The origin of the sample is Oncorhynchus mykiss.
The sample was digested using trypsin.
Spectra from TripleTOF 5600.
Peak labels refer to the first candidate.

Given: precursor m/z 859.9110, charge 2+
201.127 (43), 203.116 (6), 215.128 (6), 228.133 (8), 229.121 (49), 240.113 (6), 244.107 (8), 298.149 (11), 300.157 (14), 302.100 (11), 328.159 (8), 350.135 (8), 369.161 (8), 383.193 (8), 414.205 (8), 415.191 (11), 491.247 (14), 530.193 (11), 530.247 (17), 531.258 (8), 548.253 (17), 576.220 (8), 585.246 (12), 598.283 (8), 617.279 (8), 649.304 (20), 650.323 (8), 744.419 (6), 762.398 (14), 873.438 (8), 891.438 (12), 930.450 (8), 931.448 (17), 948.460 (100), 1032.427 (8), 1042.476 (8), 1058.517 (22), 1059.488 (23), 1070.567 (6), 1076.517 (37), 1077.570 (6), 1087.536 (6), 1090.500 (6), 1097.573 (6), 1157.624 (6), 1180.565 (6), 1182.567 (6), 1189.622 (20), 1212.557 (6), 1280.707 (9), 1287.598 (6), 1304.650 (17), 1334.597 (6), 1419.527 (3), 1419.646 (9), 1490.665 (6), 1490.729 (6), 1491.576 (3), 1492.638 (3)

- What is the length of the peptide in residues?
  16 residues long.

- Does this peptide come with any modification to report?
  No modification to report.

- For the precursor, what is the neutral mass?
  1717.807 Da, calculated as (m/z − 1.00728) × 2.

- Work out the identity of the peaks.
  a2 = 201.13; b2 = 229.12; b3 = 300.16; internal ADD = 302.10; y4 = 491.25; y5-H2O = 530.25; y6 = 649.30; y7 = 762.40; y8-H2O = 873.44; y8 = 891.44; y9-H2O = 930.45; y9-NH3 = 931.45; y9 = 948.46; y10-H2O = 1058.52; y10-NH3 = 1059.49; y10 = 1076.52; y11 = 1189.62; y12-NH3 = 1287.60; y12 = 1304.65; y13 = 1419.65

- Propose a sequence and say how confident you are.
  DLADDLQGELTGNTEK, very strong

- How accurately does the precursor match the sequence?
  Error in ppm: +4.0 (calculated m/z 859.9076).

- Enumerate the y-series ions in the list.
  y4, y6, y7, y8, y9, y10, y11, y12 and y13.

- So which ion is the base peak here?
  The ion y9 gives the peak at m/z 948.460; it corresponds to the last 9 residues (GELTGNTEK), charge 1+.

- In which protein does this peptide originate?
  Annexin (LOC110537213, A0A8C7TWL0), residues 65 to 80; number of other genes with the same peptide: 1.